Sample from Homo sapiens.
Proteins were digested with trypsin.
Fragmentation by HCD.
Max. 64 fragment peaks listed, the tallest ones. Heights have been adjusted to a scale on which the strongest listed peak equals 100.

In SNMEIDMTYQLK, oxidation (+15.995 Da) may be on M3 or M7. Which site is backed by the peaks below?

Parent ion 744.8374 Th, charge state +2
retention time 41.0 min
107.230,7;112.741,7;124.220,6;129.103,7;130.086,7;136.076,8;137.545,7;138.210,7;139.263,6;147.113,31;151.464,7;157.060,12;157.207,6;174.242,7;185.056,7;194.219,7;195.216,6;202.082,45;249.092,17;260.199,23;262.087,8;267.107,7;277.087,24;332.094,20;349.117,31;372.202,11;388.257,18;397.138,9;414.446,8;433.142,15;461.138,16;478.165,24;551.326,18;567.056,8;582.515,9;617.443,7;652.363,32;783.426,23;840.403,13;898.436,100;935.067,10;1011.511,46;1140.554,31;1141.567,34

The evidence from y7+ at 898.436, y8+ at 1011.511 and y9+ at 1140.554 fits M3 and not M7. The modification is located at M3, i.e. SNM[+15.9949]EIDMTYQLK.

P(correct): 99%
Peak assignments:
129.103  y1-H2O+
130.086  y1-NH3+
136.076  Imm-Y
147.113  y1+
185.056  b2-NH3+
202.082  b2+
249.092  internal M[+15.9949]E-CO
260.199  y2+
262.087  internal NM[+15.9949]
277.087  internal M[+15.9949]E
332.094  b3-NH3+
349.117  b3+
388.257  y3+
461.138  b4-NH3+
478.165  b4+
551.326  y4+
652.363  y5+
898.436  y7+
1011.511  y8+
1140.554  y9+
1141.567  y9+ isotope